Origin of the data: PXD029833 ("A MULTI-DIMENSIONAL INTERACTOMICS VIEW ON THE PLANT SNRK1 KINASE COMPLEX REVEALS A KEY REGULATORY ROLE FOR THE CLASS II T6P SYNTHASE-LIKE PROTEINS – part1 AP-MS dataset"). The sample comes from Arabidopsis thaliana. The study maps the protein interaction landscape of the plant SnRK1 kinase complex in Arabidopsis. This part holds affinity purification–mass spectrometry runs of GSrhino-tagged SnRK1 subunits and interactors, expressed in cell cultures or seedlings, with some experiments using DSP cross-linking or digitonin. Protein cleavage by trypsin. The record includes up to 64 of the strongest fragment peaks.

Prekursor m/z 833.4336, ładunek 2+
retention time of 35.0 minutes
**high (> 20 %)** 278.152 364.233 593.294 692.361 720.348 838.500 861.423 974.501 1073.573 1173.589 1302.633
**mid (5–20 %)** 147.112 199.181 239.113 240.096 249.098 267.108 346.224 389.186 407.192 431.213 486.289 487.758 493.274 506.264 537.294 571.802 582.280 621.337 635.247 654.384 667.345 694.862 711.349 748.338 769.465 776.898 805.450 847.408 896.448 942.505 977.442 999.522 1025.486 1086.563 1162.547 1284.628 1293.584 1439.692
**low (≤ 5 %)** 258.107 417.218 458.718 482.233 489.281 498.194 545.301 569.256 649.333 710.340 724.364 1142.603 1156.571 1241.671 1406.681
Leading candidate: LLHESSGHIVSVEMK [99%]
Precursor mass error: -1.8 ppm; Intensity explained: 78%; Observed mass: 1664.853 Da; Residues whose order the peaks leave open: none
Peak identities:
- y1, 147.112
- y2, 278.152
- y3, 407.192
- y4, 506.264
- y5, 593.294
- y6, 692.361
- y7, 805.450
- y8, 942.505
- y9, 999.522
- y10, 1086.563
- y11, 1173.589
- y12, 1302.633
- y13, 1439.692
- y13(2+), 720.348
- y14(2+), 776.898
- b3, 364.233
- b4, 493.274
- b6, 667.345
- b7, 724.364
- b8, 861.423
- b8(2+), 431.213
- b9, 974.501
- b9(2+), 487.758
- b10, 1073.573
- b10(2+), 537.294
- b13(2+), 694.862
- y3-H2O, 389.186
- y11-NH3, 1156.571
- y12-H2O, 1284.628
- y13-H2O(2+), 711.349
- b3-H2O, 346.224
- b6-H2O, 649.333
- b11-H2O, 1142.603
- b11-H2O(2+), 571.802
- b12-H2O, 1241.671
- b12-H2O(2+), 621.337
- a2, 199.181
- internal-HE-CO, 239.113
- internal-HE-H2O, 249.098
- internal-HE, 267.108